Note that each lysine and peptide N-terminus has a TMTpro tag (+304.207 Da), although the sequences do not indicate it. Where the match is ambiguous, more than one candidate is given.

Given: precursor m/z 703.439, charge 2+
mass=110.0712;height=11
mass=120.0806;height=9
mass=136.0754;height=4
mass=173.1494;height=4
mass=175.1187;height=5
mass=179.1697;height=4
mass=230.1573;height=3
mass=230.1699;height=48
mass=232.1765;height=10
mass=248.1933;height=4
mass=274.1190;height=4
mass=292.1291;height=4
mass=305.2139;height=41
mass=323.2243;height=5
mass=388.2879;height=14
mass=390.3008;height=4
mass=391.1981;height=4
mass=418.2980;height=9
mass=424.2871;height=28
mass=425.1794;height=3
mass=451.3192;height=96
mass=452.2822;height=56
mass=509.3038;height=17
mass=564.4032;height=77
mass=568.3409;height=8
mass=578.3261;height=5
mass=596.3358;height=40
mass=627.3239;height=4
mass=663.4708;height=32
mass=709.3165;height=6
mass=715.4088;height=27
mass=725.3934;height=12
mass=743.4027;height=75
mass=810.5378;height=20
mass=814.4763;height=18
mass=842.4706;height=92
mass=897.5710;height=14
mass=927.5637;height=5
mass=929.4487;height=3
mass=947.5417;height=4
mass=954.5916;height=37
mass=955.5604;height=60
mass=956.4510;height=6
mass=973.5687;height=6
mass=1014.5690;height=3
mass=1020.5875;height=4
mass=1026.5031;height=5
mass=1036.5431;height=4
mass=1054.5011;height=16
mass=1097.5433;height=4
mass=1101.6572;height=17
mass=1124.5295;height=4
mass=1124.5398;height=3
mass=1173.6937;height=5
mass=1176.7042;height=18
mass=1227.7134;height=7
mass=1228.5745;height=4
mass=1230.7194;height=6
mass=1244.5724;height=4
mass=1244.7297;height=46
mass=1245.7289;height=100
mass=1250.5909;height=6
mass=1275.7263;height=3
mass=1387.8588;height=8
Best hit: FGSFVLK 99%
Formula: C56[13C]14H110N10[15N]4O15; Calculated monoisotopic mass: 1404.8626 Da; Matched intensity: 65%; Cleavages seen: 6 of 6; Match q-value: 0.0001; Source protein: Uridine 5'-monophosphate synthase (Umps, P13439); Location: 23-29; Organism: Mus musculus; Precursor neutral mass: 1404.863 Da
Annotation:
451.3192 → y1
564.4032 → y2
663.4708 → y3
810.5378 → y4
897.5710 → y5
954.5916 → y6
452.2822 → b1
509.3038 → b2
596.3358 → b3
743.4027 → b4
842.4706 → b5
955.5604 → b6
578.3261 → b3-H2O
725.3934 → b4-H2O
424.2871 → a1
568.3409 → a3
715.4088 → a4
814.4763 → a5
927.5637 → a6
274.1190 → int GSF-H2O
292.1291 → int GSF
391.1981 → int GSFV
120.0806 → Imm-F
305.2139 → tag ion

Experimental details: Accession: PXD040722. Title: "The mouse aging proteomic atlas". The specimen is from Mus musculus. Sample details: strain: C57BL/6J; genotype: wild type; mixed in run: ages 6, 15, 24 and 30 months. Enzyme used for proteolysis: trypsin. Run on Orbitrap Fusion Lumos.